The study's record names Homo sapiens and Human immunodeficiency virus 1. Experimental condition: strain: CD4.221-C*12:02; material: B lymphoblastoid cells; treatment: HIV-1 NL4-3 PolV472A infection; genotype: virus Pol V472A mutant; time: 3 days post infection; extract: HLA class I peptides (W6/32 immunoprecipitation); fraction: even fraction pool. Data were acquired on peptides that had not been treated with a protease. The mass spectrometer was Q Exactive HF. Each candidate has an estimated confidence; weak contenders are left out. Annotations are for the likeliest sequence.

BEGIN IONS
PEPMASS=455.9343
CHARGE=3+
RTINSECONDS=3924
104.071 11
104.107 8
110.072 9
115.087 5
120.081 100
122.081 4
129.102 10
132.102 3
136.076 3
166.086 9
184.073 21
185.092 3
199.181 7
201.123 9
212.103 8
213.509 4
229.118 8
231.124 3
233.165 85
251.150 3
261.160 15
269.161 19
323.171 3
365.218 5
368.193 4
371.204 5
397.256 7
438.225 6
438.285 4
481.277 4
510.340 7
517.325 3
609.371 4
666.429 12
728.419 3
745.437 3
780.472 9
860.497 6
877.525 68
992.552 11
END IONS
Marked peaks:
* 132.102 = y1
* 269.161 = y2
* 397.256 = y3
* 510.340 = y4
* 666.429 = y6
* 780.472 = y7
* 877.525 = y8
* 992.552 = y9
* 261.160 = b2
* 251.150 = y2-H2O
* 860.497 = y8-NH3
* 233.165 = a2
* 201.123 = int ID-CO
* 212.103 = int PN
* 229.118 = int ID
* 368.193 = int PNGV
* 481.277 = int PNGVI
* 609.371 = int PNGVIK
* 110.072 = Imm-H
* 120.081 = Imm-F
Candidate: FIIDPNGVIKHL [99%]
Formula: C65H104N16O16; Calculated monoisotopic mass: 1364.7816 Da; Precursor error: -0.4 ppm; Matched intensity: 77%; Backbone bonds with an ion: 9 of 11; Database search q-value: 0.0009; Source protein: Thioredoxin-dependent peroxide reductase, mitochondrial (PRDX3, P30048); Order not shown by the fragments: F1-I2, G7-V8